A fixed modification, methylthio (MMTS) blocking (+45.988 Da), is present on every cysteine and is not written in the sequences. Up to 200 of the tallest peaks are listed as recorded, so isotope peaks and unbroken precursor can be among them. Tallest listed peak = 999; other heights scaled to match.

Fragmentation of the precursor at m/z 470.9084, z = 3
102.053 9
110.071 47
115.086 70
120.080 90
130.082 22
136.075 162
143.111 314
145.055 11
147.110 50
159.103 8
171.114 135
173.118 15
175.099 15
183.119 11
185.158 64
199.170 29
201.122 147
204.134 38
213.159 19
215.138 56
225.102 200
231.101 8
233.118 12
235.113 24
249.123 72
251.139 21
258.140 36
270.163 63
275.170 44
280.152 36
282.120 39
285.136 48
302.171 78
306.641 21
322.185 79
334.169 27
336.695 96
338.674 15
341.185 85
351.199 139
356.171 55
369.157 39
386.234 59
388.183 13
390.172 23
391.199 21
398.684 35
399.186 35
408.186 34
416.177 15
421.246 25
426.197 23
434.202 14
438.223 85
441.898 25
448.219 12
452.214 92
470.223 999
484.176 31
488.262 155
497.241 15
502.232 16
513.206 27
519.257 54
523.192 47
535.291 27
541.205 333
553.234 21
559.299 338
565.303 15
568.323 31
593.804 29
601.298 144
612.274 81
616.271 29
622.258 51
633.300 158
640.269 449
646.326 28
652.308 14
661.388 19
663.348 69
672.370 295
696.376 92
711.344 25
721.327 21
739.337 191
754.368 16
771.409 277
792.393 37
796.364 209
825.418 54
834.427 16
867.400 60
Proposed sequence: SHGSN(+0.98)GVVIAHFGK
Match probability: 98%
Modified residues: deamidation on N5; Calculated mass: 1409.7052 Da; Explained intensity: 37%; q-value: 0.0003; Source protein: Ribosomal protein L35A (POCTA_138.1.T0380263, A0A8S1U7C9); Observed mass: 1409.703 Da; Order not fixed by the main ion series: G13-K14
Assigned peaks:
- 110.071: imm(H)
- 120.080: imm(F)
- 204.134: y(2)
- 213.159: internal VI
- 225.102: b(2)
- 280.152: y(5)^2
- 282.120: b(3)
- 285.136: internal HF
- 322.185: internal IAH
- 336.695: y(6)^2
- 351.199: y(3)
- 356.171: internal AHF
- 369.157: b(4)
- 386.234: y(7)^2
- 441.898: y(13)^3
- 484.176: b(5)
- 488.262: y(4)
- 513.206: a(6)
- 523.192: b(6)-18
- 541.205: b(6)
- 559.299: y(5)
- 565.303: y(11)^2
- 593.804: y(12)^2
- 612.274: a(7)
- 622.258: b(7)-18
- 640.269: b(7)
- 711.344: a(8)
- 721.327: b(8)-18
- 739.337: b(8)

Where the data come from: Digested with trypsin. Instrument for these spectra: LTQ Orbitrap Elite.